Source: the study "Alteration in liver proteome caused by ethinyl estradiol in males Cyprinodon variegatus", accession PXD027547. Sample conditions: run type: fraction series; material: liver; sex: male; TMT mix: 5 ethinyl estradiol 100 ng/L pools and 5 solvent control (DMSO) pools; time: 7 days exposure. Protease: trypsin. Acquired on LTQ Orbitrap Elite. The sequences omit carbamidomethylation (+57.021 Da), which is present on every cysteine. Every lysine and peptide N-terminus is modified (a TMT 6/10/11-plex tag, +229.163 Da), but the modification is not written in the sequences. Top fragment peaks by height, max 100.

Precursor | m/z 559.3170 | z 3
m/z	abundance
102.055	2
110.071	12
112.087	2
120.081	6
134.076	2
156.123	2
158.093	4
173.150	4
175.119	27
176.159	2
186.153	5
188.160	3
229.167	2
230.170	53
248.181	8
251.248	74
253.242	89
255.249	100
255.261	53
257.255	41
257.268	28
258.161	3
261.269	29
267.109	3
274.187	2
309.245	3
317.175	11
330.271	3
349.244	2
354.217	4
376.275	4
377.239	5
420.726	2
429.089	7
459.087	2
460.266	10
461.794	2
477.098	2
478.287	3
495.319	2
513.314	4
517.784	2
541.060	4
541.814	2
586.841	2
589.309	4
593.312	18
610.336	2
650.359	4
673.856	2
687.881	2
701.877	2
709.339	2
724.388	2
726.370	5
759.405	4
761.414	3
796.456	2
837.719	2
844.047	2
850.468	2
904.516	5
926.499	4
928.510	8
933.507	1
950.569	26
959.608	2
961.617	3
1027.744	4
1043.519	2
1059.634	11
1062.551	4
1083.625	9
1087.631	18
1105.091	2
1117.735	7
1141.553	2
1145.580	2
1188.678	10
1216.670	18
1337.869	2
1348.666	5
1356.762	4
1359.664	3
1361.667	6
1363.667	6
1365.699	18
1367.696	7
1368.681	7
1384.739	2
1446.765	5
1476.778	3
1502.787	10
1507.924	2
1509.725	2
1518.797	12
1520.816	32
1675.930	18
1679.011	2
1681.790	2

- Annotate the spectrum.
  y1+ +R (175.119), y2+ +V (274.187), y3+ +W (460.266), y4+ +E (589.309), y5+ +H (726.370), y6+ +K (1083.625), y8++ +TD (650.359), b1+ +F (377.239), b2+ +T (478.287), b3+ +D (593.312), b4+ +K (950.569), b5+ +H (1087.631), b6+ +E (1216.670), b7++ +W (701.877), y1-NH3+ (158.093), y5-NH3+ (709.339), b7-H2O+ (1384.739), a1+ (349.244), a5+ (1059.634), a6+ (1188.678), p+ (1675.930), Imm-E (102.055), Imm-H (110.071), Imm-R-NH3 (112.087), Imm-F (120.081), cleaved tag (230.170)

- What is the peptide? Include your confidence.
  - FTDKHEWVR, very high, 99%